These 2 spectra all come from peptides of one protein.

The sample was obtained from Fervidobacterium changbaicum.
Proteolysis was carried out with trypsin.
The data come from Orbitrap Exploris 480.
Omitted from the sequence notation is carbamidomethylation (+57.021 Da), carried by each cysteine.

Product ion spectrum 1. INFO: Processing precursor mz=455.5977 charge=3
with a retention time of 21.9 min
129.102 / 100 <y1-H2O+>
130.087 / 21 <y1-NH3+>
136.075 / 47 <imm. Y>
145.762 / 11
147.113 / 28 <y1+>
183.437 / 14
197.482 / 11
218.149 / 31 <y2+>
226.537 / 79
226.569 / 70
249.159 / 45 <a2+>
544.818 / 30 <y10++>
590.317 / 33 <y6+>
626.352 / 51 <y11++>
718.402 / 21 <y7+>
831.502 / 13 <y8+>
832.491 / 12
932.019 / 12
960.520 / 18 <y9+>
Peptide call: LYKEIKDSGIAK [99%]

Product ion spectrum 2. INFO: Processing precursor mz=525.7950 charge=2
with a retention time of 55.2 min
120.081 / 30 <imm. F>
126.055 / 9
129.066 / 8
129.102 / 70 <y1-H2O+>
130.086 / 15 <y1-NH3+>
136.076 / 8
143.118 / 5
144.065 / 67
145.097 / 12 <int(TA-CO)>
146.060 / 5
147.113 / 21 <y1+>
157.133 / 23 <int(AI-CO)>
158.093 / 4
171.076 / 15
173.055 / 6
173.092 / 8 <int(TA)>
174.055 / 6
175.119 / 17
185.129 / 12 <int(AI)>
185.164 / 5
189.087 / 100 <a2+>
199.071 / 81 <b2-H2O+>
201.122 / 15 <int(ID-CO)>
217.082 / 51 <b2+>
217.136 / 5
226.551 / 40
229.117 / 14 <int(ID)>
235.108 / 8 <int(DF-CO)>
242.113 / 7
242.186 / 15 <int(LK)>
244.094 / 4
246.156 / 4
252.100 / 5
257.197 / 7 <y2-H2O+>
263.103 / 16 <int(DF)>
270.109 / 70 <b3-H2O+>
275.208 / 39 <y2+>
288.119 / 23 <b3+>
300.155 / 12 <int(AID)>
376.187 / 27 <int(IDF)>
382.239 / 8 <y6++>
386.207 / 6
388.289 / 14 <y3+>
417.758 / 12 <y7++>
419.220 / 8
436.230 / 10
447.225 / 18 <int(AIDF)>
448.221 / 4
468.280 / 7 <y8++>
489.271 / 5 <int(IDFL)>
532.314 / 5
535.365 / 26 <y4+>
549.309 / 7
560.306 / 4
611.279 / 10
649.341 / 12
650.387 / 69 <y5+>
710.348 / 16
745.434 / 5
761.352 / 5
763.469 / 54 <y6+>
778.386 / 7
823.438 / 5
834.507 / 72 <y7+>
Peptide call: DTAIDFLKK [99%]

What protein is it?
Sugar ABC transporter substrate-binding protein (CBS1_03595, A0ABX5QR18).

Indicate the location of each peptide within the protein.
LYKEIKDSGIAK (226-237), DTAIDFLKK (311-319).

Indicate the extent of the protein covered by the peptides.
Of the 419 residues in the protein, the peptides cover 21, or 5%.